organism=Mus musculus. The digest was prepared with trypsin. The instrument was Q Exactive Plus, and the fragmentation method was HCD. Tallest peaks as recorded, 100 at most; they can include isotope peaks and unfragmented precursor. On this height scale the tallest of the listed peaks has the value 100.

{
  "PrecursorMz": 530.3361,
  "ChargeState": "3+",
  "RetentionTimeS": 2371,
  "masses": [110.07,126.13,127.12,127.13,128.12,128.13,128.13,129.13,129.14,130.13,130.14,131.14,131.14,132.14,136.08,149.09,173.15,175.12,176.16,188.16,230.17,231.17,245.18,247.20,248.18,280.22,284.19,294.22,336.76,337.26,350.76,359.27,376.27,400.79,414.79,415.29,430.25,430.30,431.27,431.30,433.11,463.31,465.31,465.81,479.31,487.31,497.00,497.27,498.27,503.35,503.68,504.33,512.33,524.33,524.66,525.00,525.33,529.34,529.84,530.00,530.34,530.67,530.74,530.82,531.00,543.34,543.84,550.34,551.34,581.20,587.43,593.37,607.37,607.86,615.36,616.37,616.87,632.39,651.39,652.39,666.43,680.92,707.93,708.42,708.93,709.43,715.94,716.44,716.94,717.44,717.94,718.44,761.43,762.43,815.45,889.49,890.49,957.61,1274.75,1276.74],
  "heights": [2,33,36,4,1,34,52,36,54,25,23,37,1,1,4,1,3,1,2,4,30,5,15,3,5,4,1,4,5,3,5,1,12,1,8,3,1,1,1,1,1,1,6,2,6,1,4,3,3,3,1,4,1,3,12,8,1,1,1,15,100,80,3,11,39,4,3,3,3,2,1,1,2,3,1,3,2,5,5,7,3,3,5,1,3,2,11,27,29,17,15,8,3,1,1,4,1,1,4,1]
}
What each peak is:
- 376.27: y1
- 504.33: y2
- 632.39: y3
- 761.43: y4
- 889.49: y5
- 587.43: b1
- 294.22: b1 2+
- 350.76: b2 2+
- 414.79: b3 2+
- 957.61: b4
- 479.31: b4 2+
- 543.34: b5 2+
- 607.37: b6 2+
- 487.31: y2-NH3
- 615.36: y3-NH3
- 524.33: precursor-H2O 3+
- 524.66: precursor-NH3 3+
- 530.34: precursor 3+
- 230.17: intact tag
- 126.13: reporter ion
- 127.12: reporter ion
- 127.13: reporter ion
- 128.13: reporter ion
- 128.13: reporter ion
- 129.13: reporter ion
- 129.14: reporter ion
- 130.13: reporter ion
- 130.14: reporter ion
- 131.14: reporter ion
- 131.14: reporter ion
- 132.14: reporter ion isotope
- 231.17: intact tag isotope
- 415.29: b3 2+ isotope
- 525.00: precursor-NH3 3+ isotope
- 525.33: precursor-NH3 3+ 2nd isotope
- 530.67: precursor 3+ isotope
- 531.00: precursor 3+ 2nd isotope
- 543.84: b5 2+ isotope
- 607.86: b6 2+ isotope
- 762.43: y4 isotope
- 890.49: y5 isotope
Peptide: [TMT6plex]-K[TMT6plex]LQEQQK[TMT6plex] (prob. 99%)
Modified residues: a TMT 6/10/11-plex tag on the N-terminus, a TMT 6/10/11-plex tag on K1 and a TMT 6/10/11-plex tag on K7
Share of listed intensity explained: 71%
Bonds covered: 6 of 6
Protein: Tetratricopeptide repeat protein 33 (Ttc33, Q9D6K7)
Protein positions: 173-179
Organism: Mus musculus
Observed mass: 1587.986 Da